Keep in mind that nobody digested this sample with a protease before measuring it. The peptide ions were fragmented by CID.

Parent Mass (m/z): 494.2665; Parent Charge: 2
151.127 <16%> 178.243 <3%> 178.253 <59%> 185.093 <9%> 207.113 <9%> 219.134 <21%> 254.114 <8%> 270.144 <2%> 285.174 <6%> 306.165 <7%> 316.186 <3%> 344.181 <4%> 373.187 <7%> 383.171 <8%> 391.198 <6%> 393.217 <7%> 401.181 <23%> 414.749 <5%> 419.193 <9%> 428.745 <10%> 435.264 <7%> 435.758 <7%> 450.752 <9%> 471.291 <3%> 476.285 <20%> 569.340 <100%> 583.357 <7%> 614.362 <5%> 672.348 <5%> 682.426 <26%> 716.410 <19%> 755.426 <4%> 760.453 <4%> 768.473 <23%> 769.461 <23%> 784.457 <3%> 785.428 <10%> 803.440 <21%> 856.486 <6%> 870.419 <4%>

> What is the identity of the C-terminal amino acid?
Leucine or isoleucine, symbol L/I.

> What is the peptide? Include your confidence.
SPSFPRPSL
Reliability: 99%

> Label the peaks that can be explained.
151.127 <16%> [n/a] 178.243 <3%> [n/a] 178.253 <59%> [n/a] 185.093 <9%> [b2] 207.113 <9%> [n/a] 219.134 <21%> [y2] 254.114 <8%> [b3-H2O] 270.144 <2%> [n/a] 285.174 <6%> [y5++] 306.165 <7%> [n/a] 316.186 <3%> [y3] 344.181 <4%> [n/a] 373.187 <7%> [n/a] 383.171 <8%> [n/a] 391.198 <6%> [a4] 393.217 <7%> [y7-H2O++] 401.181 <23%> [b4-H2O] 414.749 <5%> [n/a] 419.193 <9%> [b4] 428.745 <10%> [n/a] 435.264 <7%> [n/a] 435.758 <7%> [n/a] 450.752 <9%> [y8++] 471.291 <3%> [n/a] 476.285 <20%> [n/a] 569.340 <100%> [y5] 583.357 <7%> [n/a] 614.362 <5%> [n/a] 672.348 <5%> [b6] 682.426 <26%> [n/a] 716.410 <19%> [y6] 755.426 <4%> [n/a] 760.453 <4%> [n/a] 768.473 <23%> [n/a] 769.461 <23%> [n/a] 784.457 <3%> [n/a] 785.428 <10%> [y7-H2O] 803.440 <21%> [y7] 856.486 <6%> [n/a] 870.419 <4%> [n/a]
Likely co-fragmented peptide: LVRDVVSSL, 2+, precursor 494.30. Ions: 306.165 = y3, 583.357 = b5, 682.426 = b6, 769.461 = b7, 856.486 = b8